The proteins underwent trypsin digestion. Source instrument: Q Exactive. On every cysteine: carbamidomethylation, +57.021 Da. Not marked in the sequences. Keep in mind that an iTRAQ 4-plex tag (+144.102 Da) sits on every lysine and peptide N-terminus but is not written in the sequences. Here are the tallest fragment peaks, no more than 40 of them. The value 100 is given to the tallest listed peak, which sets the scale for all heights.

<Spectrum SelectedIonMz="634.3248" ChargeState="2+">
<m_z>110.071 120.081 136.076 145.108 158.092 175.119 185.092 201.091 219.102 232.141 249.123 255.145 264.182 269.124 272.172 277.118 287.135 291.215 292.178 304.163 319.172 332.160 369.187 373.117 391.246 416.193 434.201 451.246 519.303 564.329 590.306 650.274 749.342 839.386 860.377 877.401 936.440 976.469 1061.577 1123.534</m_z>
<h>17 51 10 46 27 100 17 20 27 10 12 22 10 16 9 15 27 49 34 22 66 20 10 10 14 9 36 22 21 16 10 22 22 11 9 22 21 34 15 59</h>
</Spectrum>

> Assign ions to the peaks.
175.119 is y(1) +R; 232.141 is y(2) +G; 319.172 is y(3) +S; 434.201 is y(4) +D; 650.274 is y(6) +SE; 749.342 is y(7) +V; 877.401 is y(8) +Q; 976.469 is y(9) +V; 292.178 is b(1) +F; 391.246 is b(2) +V; 519.303 is b(3) +Q; 158.092 is y(1)-NH3; 416.193 is y(4)-H2O; 860.377 is y(8)-NH3; 264.182 is a(1); 120.081 is F immonium; 145.108 is tag ion

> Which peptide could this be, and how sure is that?
* FVQVSEDSGR | secure, 99%

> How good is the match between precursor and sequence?
Theoretical m/z 634.3236; mass error +1.9 ppm.

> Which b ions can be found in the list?
b1, b2 and b3.

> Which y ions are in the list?
y1, y2, y3, y4, y6, y7, y8 and y9.

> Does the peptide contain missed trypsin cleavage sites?
Zero missed sites.